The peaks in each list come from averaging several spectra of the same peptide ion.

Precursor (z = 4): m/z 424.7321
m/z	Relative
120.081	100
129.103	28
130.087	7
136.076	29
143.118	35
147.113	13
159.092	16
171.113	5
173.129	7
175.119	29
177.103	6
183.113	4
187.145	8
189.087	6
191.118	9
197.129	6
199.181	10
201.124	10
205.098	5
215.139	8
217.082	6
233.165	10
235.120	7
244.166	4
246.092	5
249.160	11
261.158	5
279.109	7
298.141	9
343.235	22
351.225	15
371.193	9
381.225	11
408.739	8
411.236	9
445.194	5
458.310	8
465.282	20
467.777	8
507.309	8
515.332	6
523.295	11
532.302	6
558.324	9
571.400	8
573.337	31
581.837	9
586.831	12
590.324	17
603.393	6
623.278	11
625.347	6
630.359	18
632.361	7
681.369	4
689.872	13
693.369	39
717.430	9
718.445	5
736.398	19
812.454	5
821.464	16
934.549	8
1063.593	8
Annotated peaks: y1 +R 175.119, y4 +GFK 507.309, y6 +GE 693.369, y7 +K 821.464, y7 2+ 411.236, y8 +L 934.549, y8 2+ 467.777, y9 +E 1063.593, y9 2+ 532.302, y10 2+ +V 581.837, y11 2+ +T 632.361, y12 2+ +D 689.872, b2 +FG 205.098, y9-H2O 2+ 523.295, a2 177.103, int DTVE 445.194, immonium F 120.081
Peptide: FGIDTVELKGEGFKR - secure, 99%
Modifications: none
Elemental formula: C77H122N20O23
Calculated mass: 1694.8992 Da
Protein: PTS system glucose-specific EIIA component (crr, P69783)
Species: Escherichia coli

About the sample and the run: The origin of the sample is Escherichia coli. Fragmented using HCD.